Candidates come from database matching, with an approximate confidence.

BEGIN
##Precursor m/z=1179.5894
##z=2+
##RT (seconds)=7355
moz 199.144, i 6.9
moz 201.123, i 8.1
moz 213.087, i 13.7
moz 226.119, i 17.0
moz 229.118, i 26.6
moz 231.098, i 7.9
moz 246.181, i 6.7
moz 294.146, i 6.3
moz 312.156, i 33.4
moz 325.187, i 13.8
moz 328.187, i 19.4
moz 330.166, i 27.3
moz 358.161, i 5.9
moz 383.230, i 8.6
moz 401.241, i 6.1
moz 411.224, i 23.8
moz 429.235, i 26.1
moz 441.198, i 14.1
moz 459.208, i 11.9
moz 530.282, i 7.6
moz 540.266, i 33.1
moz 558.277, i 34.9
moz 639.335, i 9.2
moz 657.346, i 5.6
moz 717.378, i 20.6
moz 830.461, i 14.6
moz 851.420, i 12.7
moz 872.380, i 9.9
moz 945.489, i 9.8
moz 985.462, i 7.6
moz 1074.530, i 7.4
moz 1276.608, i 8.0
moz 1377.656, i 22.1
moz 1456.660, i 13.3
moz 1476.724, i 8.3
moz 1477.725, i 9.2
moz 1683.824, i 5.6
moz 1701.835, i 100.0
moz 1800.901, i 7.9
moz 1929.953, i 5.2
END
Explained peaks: 246.181 = y2+; 717.378 = y7+; 830.461 = y8+; 945.489 = y9+; 1074.530 = y10+; 1276.608 = y11+; 1377.656 = y12+; 1476.724 = y13+; 1701.835 = y15+; 851.420 = y15++; 1800.901 = y16+; 1929.953 = y17+; 231.098 = b2+; 330.166 = b3+; 429.235 = b4+; 558.277 = b5+; 657.346 = b6+; 1683.824 = y15-H2O+; 213.087 = b2-H2O+; 312.156 = b3-H2O+; 411.224 = b4-H2O+; 540.266 = b5-H2O+; 639.335 = b6-H2O+; 401.241 = a4+; 530.282 = a5+; 199.144 = internal VV; 201.123 = internal TV; 226.119 = internal PQ; 229.118 = internal VE; 325.187 = internal VPQ; 328.187 = internal VVE; 358.161 = internal EDI; 1477.725 = y13+ isotope
Likeliest peptide: ETVVEVPQVTW[+15.9949]EDIGGLEDVK
Estimated confidence: probable, 90%
Modifications: oxidation on W11
Calculated monoisotopic mass: 2357.1638 Da
Precursor error: +0.2 ppm
Matched intensity: 89%
Cleavages seen: 13 of 20
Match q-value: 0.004
From protein: Transitional endoplasmic reticulum ATPase (VCP, P55072)
Residues the ladder does not order: E1-T2, P7-Q8, G15-D19, V20-K21

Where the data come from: Organism(s): Homo sapiens. Experimental condition: strain: MOLM-14; material: cells; genotype: NRAS G12C; extract: multiplexed kinase inhibitor bead enrichment. Protein cleavage by trypsin. The measurements used Q Exactive HF as the mass spectrometer and HCD for fragmentation.